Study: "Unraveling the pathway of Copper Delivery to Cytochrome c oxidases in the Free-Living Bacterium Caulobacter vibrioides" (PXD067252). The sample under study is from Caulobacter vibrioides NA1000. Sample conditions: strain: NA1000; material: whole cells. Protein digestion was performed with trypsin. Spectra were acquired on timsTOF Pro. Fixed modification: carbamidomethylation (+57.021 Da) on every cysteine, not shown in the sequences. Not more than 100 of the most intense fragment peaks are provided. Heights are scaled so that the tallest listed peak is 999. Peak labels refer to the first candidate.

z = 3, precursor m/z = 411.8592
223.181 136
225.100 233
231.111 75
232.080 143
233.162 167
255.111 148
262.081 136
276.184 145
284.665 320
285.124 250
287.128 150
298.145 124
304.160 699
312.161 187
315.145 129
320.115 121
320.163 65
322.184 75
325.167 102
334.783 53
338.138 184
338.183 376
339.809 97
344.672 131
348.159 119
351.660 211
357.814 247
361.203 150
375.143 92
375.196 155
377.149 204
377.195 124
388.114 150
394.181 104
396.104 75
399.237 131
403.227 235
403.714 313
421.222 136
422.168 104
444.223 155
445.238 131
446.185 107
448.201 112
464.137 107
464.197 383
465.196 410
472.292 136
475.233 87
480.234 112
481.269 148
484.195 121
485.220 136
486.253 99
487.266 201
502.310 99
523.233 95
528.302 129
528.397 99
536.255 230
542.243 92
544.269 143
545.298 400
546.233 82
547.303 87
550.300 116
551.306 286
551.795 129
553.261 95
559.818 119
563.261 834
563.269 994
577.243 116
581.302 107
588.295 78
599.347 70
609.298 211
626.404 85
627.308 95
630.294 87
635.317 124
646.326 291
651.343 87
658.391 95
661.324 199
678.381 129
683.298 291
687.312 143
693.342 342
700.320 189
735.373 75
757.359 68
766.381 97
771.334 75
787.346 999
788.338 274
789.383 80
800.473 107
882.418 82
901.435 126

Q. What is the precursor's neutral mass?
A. Neutral mass: 1232.556 Da; formula: (m/z − 1.00728) × 3.

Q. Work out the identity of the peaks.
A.
304.160 → y2 +ER
464.197 → y3 +C
563.261 → y4 +V
700.320 → y5 +H
787.346 → y6 +S
394.181 → y6++
446.185 → y3-H2O
546.233 → y4-NH3
683.298 → y5-NH3
882.418 → y7-H2O
338.183 → int(ISH)
484.195 → int(SHVC)

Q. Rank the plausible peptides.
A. DAFISHVCER 99%

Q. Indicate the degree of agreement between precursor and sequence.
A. The calculated m/z is 411.8609, so the error is -4.1 ppm.

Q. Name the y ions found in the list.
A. y2, y3, y4, y5 and y6.

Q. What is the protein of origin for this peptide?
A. Porphobilinogen deaminase (hemC, B8GXG1), residues 117 to 126.